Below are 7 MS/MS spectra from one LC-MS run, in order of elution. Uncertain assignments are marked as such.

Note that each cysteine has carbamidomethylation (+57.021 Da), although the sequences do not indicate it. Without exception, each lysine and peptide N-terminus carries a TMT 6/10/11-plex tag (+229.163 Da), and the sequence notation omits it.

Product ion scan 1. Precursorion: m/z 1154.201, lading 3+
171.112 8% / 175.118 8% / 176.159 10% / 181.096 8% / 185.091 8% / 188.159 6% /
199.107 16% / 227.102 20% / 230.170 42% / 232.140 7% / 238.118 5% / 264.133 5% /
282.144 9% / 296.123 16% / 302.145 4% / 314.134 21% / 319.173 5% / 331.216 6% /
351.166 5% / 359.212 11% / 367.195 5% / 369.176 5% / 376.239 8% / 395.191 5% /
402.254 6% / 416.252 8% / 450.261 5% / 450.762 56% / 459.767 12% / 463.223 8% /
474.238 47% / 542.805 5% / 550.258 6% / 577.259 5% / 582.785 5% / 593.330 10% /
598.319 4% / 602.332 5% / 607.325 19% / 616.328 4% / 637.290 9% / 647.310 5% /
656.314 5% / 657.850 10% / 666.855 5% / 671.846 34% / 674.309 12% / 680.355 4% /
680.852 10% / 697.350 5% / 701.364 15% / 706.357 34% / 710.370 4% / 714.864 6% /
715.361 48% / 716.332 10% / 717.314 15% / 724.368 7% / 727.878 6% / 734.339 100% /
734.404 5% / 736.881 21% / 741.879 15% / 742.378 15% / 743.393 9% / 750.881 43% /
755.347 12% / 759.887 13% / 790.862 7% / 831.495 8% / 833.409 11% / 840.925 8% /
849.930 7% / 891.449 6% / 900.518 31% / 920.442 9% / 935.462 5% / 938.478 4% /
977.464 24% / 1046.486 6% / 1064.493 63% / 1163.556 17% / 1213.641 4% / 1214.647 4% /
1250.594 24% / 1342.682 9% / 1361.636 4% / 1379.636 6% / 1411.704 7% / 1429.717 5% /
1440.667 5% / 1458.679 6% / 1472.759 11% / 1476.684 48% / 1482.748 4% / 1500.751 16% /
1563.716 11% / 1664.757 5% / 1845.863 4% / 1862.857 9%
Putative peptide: EDKS[Phospho]PSEESAPTTSPESVSGSVPSSGSSGR (fairly confident) / EDKSPS[Phospho]EESAPTTSPESVSGSVPSSGSSGR (doubtful)
Same sequence; the site is what is uncertain.
Modifications: phosphorylation on S4
Theoretical neutral mass: 3459.5932 Da
Cleavages seen: 23 of 29
Organism: Homo sapiens
Residues the ladder does not order: S4-E7, S9-A10, P11-T12, G26-S27
Fragment matches (first sequence): internal PT-CO 171.112; y1 175.118; internal PT-H2O 181.096; internal PS 185.091; internal PT 199.107; internal PE 227.102; whole tag 230.170; y2 232.140; internal PSE-H2O 296.123; y3-NH3 302.145; internal PSE 314.134; y3 319.173; a1 331.216; b1 359.212; b3++ 416.252; b4-H3PO4++ 450.762; y5 463.223; b2 474.238; b6-H3PO4++ 542.805; y6 550.258; b6-H2O++ 582.785; b7-H3PO4++ 607.325; y7 637.290; b7-H2O++ 647.310; b7++ 656.314; b8-H3PO4++ 671.846; b9-H3PO4++ 715.361; y8-H2O 716.332; y8-NH3 717.314; y8 734.339; b10-H3PO4++ 750.881; b9-H2O++ 755.347; b10-H2O++ 790.862; b3 831.495; y9 833.409; b12-H3PO4++ 849.930; b4-H3PO4 900.518; y10 920.442; y11 977.464; y12-H2O 1046.486; y12 1064.493; y13 1163.556; b7-H3PO4 1213.641; b7-H3PO4 isotope 1214.647; y14 1250.594; b8-H3PO4 1342.682; y15-H2O 1361.636; y15 1379.636; b9-H3PO4 1429.717; b8 1440.667; y16-H2O 1458.679; y16 1476.684; b10-H3PO4 1500.751; y17 1563.716; y18 1664.757; y20 1862.857

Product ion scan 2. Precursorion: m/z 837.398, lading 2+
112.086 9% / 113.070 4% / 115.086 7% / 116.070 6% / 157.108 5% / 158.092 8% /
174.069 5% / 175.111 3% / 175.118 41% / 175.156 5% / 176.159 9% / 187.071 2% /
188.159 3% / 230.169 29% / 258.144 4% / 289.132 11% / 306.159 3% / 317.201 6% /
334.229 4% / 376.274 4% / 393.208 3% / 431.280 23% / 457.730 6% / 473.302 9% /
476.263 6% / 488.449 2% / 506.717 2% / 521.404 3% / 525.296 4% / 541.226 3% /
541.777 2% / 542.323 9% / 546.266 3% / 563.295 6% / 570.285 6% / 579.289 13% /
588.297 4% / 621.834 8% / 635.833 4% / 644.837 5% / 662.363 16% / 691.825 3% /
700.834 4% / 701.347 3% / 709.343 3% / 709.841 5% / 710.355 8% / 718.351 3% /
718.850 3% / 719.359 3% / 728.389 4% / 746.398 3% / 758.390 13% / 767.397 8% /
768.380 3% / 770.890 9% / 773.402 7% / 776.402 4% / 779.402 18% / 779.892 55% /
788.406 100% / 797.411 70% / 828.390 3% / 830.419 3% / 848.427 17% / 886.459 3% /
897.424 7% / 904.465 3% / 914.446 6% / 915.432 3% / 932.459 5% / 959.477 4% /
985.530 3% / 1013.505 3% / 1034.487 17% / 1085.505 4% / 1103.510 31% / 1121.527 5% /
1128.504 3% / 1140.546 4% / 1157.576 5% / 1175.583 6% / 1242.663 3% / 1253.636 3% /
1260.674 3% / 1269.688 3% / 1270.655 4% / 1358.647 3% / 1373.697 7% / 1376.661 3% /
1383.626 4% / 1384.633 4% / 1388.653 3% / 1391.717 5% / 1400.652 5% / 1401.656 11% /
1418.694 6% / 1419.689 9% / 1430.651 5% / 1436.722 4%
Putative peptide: SRS[Phospho]GEGEVSGLMR (confident)
Modifications: phosphorylation on S3
Theoretical neutral mass: 1672.7807 Da
Cleavages seen: 9 of 12
Organism: Homo sapiens
Residues the ladder does not order: G4-E5, G6-E7, G10-L11
Fragment matches: imm. R-NH3 112.086; y1-H2O 157.108; y1-NH3 158.092; y1 175.118; internal GE 187.071; whole tag 230.169; internal SGL 258.144; y2-NH3 289.132; y2 306.159; b1 317.201; b6-H3PO4++ 393.208; b7-H3PO4++ 457.730; b2 473.302; y4 476.263; b7++ 506.717; b3-H3PO4 542.323; y5-NH3 546.266; y5 563.295; b10-H3PO4++ 579.289; b11-H3PO4++ 635.833; y6 662.363; b12-H3PO4++ 701.347; b5-H3PO4 728.389; y7-H2O 773.402; prec-H3PO4++ 788.406; prec-H2O++ 828.390; y8-H2O 830.419; y8 848.427; b7-H3PO4 914.446; y10 1034.487; y11-H3PO4 1103.510; b10-H3PO4 1157.576; b11-H3PO4 1270.655

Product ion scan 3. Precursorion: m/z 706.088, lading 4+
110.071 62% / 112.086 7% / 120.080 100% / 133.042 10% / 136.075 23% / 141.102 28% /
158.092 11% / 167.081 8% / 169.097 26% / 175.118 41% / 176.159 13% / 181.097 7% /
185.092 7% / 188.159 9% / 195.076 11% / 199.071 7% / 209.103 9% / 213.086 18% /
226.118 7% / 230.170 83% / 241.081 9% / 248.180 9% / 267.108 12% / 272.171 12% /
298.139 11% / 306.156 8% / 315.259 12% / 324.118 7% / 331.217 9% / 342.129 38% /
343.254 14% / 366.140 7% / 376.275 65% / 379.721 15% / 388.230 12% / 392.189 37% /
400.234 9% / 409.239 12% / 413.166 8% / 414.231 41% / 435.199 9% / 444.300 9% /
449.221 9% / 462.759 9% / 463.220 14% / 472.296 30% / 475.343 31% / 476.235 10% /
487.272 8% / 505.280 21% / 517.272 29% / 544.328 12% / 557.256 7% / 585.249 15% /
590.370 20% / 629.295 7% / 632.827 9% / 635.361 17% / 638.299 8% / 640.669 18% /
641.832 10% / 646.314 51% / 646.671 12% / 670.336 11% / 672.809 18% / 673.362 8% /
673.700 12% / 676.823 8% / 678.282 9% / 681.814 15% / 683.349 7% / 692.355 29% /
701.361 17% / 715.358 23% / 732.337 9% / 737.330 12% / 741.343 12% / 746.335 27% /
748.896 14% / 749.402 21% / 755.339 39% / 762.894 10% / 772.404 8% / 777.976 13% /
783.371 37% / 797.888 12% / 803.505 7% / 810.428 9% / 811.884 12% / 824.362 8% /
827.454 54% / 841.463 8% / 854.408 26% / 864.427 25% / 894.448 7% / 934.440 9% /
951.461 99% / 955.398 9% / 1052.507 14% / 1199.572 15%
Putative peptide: TSSPRS[Phospho]PPSSSEIFTPAHEENVR (fairly confident)
Modifications: phosphorylation on S6
Theoretical neutral mass: 2820.3283 Da
Cleavages seen: 14 of 22
Organism: Homo sapiens
Residues the ladder does not order: P4-R5, P7-E12, N21-V22
Fragment matches: imm. H 110.071; imm. R-NH3 112.086; imm. F 120.080; internal PA-CO 141.102; y1-NH3 158.092; internal SP-H2O 167.081; internal PA 169.097; y1 175.118; internal SP 185.092; internal AH 209.103; whole tag 230.170; internal HE 267.108; internal PAH 306.156; b1 331.217; b5++ 379.721; y3 388.230; y6++ 392.189; b2-H2O 400.234; b6-H3PO4++ 414.231; internal PAHE 435.199; b7-H3PO4++ 462.759; b6++ 463.220; y8++ 476.235; b3-H2O 487.272; b3 505.280; y4 517.272; internal PPSSSE 585.249; b10-H2O++ 638.299; b11-H3PO4++ 641.832; y5 646.314; internal PAHEEN 678.282; b11-H2O++ 681.814; b12-H2O++ 746.335; b12++ 755.339; b13-H3PO4++ 762.894; y6 783.371; b13++ 811.884; b6-H3PO4 827.454; y7 854.408; y8-NH3 934.440; y8 951.461; y9 1052.507; y10 1199.572

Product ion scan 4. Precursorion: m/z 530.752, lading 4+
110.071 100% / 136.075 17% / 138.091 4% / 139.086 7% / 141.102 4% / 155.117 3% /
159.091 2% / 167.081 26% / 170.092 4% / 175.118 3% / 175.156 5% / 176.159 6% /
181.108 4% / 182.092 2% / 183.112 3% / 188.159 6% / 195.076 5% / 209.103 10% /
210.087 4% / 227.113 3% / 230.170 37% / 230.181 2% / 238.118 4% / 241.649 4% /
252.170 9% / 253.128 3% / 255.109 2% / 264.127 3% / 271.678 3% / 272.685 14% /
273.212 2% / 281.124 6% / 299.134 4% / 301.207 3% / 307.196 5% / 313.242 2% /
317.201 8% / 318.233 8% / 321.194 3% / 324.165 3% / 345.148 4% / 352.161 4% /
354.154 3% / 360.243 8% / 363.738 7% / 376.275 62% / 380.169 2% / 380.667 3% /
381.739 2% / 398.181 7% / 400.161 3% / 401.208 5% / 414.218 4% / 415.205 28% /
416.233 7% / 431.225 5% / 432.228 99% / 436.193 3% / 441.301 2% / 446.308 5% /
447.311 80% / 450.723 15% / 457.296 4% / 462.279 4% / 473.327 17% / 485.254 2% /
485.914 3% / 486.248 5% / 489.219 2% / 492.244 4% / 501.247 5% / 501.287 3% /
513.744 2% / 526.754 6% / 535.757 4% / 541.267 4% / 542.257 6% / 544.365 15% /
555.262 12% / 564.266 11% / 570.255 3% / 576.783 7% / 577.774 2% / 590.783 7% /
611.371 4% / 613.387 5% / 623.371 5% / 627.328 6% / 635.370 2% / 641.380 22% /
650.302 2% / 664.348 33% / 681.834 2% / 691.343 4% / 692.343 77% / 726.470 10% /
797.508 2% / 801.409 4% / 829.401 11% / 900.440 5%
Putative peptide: SDPYHATS[Phospho]GALS[Phospho]PAK (tentative) / SDPYHAT[Phospho]SGALS[Phospho]PAK (tentative)
Same sequence; the site is what is uncertain.
Organism: Homo sapiens
Fragment matches (first sequence): imm. H 110.071; imm. Y 136.075; internal HA-CO 181.108; internal HA 209.103; whole tag 230.170; y3++ 272.685; y4-H3PO4++ 307.196; b1 317.201; y5-H3PO4++ 363.738; y1 376.275; internal PYH 398.181; b2-H2O 414.218; b5++ 415.205; b2 432.228; y2 447.311; b6++ 450.723; b7-H2O++ 492.244; b7++ 501.247; a3 501.287; b8-H3PO4++ 535.757; y3 544.365; b9-H3PO4++ 564.266; y4-H3PO4 613.387; a4 664.348; b4 692.343; y5-H3PO4 726.470; y6-H3PO4 797.508; a5 801.409; b5 829.401; b6 900.440

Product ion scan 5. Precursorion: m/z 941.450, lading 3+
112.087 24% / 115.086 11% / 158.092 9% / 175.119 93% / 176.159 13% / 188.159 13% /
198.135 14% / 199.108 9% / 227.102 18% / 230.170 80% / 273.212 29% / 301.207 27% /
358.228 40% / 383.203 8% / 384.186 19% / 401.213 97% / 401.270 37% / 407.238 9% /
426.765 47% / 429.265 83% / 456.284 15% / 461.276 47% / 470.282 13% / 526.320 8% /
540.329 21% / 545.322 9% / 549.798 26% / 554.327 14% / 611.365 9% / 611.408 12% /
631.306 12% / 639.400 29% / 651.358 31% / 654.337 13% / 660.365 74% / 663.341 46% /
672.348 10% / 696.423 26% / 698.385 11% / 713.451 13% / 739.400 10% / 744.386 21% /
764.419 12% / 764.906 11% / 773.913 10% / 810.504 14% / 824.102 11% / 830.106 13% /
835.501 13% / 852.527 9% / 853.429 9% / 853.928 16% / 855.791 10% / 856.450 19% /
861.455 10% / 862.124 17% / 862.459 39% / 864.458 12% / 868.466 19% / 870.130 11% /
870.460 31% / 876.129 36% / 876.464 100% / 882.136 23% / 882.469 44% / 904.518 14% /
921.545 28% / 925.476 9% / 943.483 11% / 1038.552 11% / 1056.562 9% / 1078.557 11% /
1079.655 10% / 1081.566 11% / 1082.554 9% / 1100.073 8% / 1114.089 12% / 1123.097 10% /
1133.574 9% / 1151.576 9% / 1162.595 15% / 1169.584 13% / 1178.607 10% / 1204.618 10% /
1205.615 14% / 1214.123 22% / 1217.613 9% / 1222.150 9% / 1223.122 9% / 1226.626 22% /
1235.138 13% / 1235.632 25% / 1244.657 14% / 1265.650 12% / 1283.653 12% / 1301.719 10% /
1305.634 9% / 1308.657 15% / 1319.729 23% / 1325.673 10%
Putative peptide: AGAPLGRS[Phospho]PAPDSAS[Phospho]PTRLTEPER (fairly confident) / AGAPLGRS[Phospho]PAPDS[Phospho]ASPTRLTEPER (doubtful)
Same sequence; the site is what is uncertain.
Modifications: phosphorylation on S8 and phosphorylation on S15
Theoretical neutral mass: 2821.3364 Da
Cleavages seen: 12 of 23
Organism: Homo sapiens
Residues the ladder does not order: S8-S15, P16-R18, T20-E21, P22-E23
Fragment matches (first sequence): imm. R-NH3 112.087; y1-NH3 158.092; y1 175.119; internal PT 199.108; internal EP 227.102; whole tag 230.170; a1 273.212; b1 301.207; b2 358.228; y3-H2O 383.203; y3-NH3 384.186; y3 401.213; a3 401.270; b7++ 426.765; b3 429.265; b8-H3PO4++ 461.276; b4 526.320; b10-H3PO4++ 545.322; y9++ 549.798; a5 611.408; y5 631.306; b5 639.400; b12-H3PO4++ 651.358; y12-H3PO4++ 663.341; b6 696.423; internal PTRLTE 698.385; y6 744.386; b7-NH3 835.501; b7 852.527; y16-H3PO4++ 853.429; y16-H3PO4++ isotope 853.928; y7-H2O 882.469; b8-H3PO4 921.545; y9-NH3 1081.566; b12-H3PO4 1301.719; y12-H3PO4 1325.673

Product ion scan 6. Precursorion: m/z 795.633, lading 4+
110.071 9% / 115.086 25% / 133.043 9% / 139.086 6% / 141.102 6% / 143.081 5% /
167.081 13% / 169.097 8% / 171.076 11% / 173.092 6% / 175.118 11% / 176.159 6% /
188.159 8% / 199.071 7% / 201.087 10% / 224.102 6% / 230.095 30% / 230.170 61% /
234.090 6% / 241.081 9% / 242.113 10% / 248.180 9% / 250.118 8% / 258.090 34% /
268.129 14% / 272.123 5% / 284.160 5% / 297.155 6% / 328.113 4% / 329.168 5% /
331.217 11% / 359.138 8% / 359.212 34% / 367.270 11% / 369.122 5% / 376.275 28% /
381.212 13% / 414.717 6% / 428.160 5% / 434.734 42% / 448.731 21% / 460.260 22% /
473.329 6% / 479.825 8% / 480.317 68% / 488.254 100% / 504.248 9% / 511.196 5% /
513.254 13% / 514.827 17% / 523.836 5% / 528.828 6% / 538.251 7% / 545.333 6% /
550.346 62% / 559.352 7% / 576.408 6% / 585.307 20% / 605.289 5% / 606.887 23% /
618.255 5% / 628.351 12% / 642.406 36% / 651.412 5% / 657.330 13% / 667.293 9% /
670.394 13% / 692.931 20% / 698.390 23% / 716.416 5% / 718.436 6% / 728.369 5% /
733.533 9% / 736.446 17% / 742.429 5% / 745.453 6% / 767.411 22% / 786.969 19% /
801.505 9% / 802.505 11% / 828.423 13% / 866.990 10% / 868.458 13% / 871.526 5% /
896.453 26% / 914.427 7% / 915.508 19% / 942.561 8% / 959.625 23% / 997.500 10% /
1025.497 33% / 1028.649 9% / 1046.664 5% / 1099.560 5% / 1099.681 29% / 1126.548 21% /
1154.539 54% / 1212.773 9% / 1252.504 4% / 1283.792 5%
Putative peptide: EEPLS[Phospho]EEEPCTSTAIAS[Phospho]PEKK (confident)
Modifications: phosphorylation on S5 and phosphorylation on S17
Theoretical neutral mass: 3178.5002 Da
Cleavages seen: 8 of 20
Organism: Homo sapiens
Residues the ladder does not order: S5-E8, P9-S17, P18-E19
Fragment matches: imm. C(cam) 133.043; internal TA 173.092; internal PC-CO 230.095; whole tag 230.170; internal PC 258.090; a1 331.217; internal PCT 359.138; b1 359.212; y2++ 367.270; y1 376.275; a2 460.260; y4++ 480.317; b2 488.254; y5-H3PO4++ 514.827; y6-H3PO4++ 550.346; b3 585.307; y7-H3PO4++ 606.887; internal PCTSTA 618.255; y8-H3PO4++ 642.406; a4 670.394; y9-H3PO4++ 692.931; b4 698.390; y2 733.533; y10-H3PO4++ 736.446; b5-H3PO4 767.411; y11-H3PO4++ 786.969; y12-H3PO4++ 866.990; b6-H3PO4 896.453; y13-H3PO4++ 915.508; y4 959.625; b7-H3PO4 1025.497; y5-H3PO4 1028.649; y6-H3PO4 1099.681; b8-H3PO4 1154.539; y7-H3PO4 1212.773; b8 1252.504

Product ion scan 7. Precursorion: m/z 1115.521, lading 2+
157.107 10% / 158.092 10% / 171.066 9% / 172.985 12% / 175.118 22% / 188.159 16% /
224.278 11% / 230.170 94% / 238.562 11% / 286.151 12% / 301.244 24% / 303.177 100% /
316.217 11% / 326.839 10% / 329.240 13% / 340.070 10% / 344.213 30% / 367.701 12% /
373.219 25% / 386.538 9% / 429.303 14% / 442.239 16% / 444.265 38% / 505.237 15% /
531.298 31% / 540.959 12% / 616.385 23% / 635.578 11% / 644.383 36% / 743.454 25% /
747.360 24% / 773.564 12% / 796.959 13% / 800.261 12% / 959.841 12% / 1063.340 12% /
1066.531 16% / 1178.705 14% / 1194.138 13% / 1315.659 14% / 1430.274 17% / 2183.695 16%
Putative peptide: VDSLVS[Phospho]LSEEDLESDQR (leaning) / VDSLVSLS[Phospho]EEDLESDQR (doubtful)
Same sequence; the site is what is uncertain.
Organism: Homo sapiens
Fragment matches (first sequence): y1-H2O 157.107; y1-NH3 158.092; y1 175.118; whole tag 230.170; y2-NH3 286.151; a1 301.244; y2 303.177; b1 329.240; b2 444.265; y4 505.237; b3 531.298; a4 616.385; b4 644.383; b5 743.454; y6 747.360; prec-H3PO4++ 1066.531

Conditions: The sample was prepared from Homo sapiens. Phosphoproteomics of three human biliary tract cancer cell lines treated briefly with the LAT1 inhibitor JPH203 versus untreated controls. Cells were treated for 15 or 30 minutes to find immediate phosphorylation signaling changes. The sample: material: biliary tract cancer cells; strain: KKU-055; time: 30 min; extract: Fe(III)-IMAC phosphopeptide enrichment. Protein cleavage by trypsin. The experiment used Q Exactive as its mass spectrometer.